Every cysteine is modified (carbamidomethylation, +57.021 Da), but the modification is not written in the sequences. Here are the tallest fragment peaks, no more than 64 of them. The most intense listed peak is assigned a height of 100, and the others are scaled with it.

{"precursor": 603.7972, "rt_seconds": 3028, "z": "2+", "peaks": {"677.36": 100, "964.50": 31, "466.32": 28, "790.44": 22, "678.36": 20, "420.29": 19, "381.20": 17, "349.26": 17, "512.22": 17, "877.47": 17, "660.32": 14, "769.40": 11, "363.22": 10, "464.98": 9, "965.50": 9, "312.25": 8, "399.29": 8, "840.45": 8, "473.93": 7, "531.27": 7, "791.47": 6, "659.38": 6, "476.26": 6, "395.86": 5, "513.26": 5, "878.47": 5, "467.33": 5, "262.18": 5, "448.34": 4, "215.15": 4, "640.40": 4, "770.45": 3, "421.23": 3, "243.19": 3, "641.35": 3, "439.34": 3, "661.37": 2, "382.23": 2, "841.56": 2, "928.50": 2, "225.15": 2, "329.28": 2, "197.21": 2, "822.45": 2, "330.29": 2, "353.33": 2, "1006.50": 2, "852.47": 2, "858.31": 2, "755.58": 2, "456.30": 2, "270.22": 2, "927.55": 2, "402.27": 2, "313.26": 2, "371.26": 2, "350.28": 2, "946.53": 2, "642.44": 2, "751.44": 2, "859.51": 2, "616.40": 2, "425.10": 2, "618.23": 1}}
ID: ELSSIQEASDK (prob. 99%)
Modified residues: none
Formula: C49H83N13O22
Precursor mass error: +1.9 ppm
Explained intensity: 73%
Bond coverage: 7 of 10
Order not fixed by the main ion series: E1-L2, Q6-E7, D10-K11
Fragment annotation:
mz,ion
215.15,a2
225.15,b2-H2O
243.19,b2
262.18,y2
312.25,b3-H2O
349.26,y3
350.28,y3 isotope
395.86,y7 2+
399.29,b4-H2O
420.29,y4
421.23,y4 isotope
439.34,y8 2+
512.22,b5-H2O
513.26,b5-H2O isotope
531.27,y5-H2O
640.40,b6-H2O
659.38,y6-H2O
660.32,y6-NH3
661.37,y6-NH3 isotope
677.36,y6
678.36,y6 isotope
769.40,b7-H2O
790.44,y7
791.47,y7 isotope
840.45,b8-H2O
877.47,y8
878.47,y8 isotope
928.50,b9-NH3
964.50,y9
965.50,y9 isotope

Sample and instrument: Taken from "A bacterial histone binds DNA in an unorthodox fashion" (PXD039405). Experimental condition: organism: Bdellovibrio bacteriovorus; material: cells; extract: sucrose gradient top fraction (soluble cytosolic proteins); method: LTQ Orbitrap Velos, CID, 120 min stepped gradient. Digest: trypsin. Fragmentation: CID. Fragments were measured at unit resolution, so match them within 0.5 m/z.